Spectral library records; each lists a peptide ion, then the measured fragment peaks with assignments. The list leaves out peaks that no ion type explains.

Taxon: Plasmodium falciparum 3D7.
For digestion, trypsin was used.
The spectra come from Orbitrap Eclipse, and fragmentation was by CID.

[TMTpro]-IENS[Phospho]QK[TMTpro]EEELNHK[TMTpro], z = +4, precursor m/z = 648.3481
294.6933 | 30 y2^2; 305.2149 | 15 tag ion; 351.7148 | 15 y3^2; 399.7442 | 17 y4-17^2; 408.2568 | 19 y4^2
418.2986 | 15 b1; 451.3208 | 100 y1; 463.7734 | 14 y5-18^2; 472.7785 | 31 y5^2; 528.7914 | 10 y6-17^2
537.2995 | 20 y6^2; 547.3419 | 23 b2; 588.3354 | 13 y9^3; 588.3801 | 56 y2; 588.6716 | 16 y9^3 M+1
661.3851 | 15 b3; 702.4227 | 32 y3; 710.4087 | 31 b7-98^2; 714.0253 | 14 b12^3; 730.4064 | 25 b4-98
759.3997 | 14 b7^2; 759.8977 | 20 b7^2 M+1; 823.9178 | 22 b8^2; 839.4524 | 41 b9-98^2; 839.9526 | 51 b9-98^2 M+1
888.4401 | 27 b9^2; 895.9930 | 18 b10-98^2; 896.4952 | 26 b10-98^2 M+1; 953.0145 | 38 b11-98^2; 953.5148 | 57 b11-98^2 M+1
1002.0032 | 19 b11^2
Posterior probability: 99%

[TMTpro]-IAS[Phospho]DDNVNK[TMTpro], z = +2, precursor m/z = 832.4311
305.2144 | 12 tag ion; 390.3036 | 21 a1; 418.2988 | 67 b1; 451.3205 | 43 y1; 489.3359 | 22 b2
558.3576 | 22 b3-98; 565.3635 | 58 y2; 664.4319 | 18 y3; 673.3848 | 59 b4-98; 761.4478 | 39 y4-17
771.3611 | 19 b4; 788.4115 | 37 b5-98; 886.3884 | 27 b5; 893.5018 | 74 y5; 902.4548 | 15 b6-98
1000.4293 | 8 b6; 1001.5235 | 29 b7-98; 1008.5287 | 25 y6; 1077.5507 | 25 y7-98; 1099.5005 | 15 b7
1115.5667 | 24 b8-98; 1148.5878 | 100 y8-98; 1175.5306 | 9 y7; 1213.5430 | 13 b8; 1246.5657 | 12 y8
Posterior probability: 99%

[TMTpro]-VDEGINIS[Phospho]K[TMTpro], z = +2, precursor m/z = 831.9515
305.2145 | 9 tag ion; 376.2892 | 8 a1; 404.2838 | 35 b1; 451.3206 | 42 y1; 519.3109 | 100 b2
520.3425 | 31 y2-98; 618.3206 | 8 y2; 633.4269 | 28 y3-98; 648.3535 | 45 b3; 705.3752 | 21 b4
747.4694 | 61 y4-98; 818.4598 | 52 b5; 860.5527 | 10 y5-98; 917.5746 | 39 y6-98; 932.5023 | 40 b6
1015.5531 | 9 y6; 1045.5872 | 38 b7; 1046.6157 | 74 y7-98; 1114.6085 | 33 b8-98; 1126.5870 | 8 y7-18
1144.6049 | 17 y7; 1161.6449 | 54 y8-98; 1259.6194 | 11 y8
Posterior probability: 99%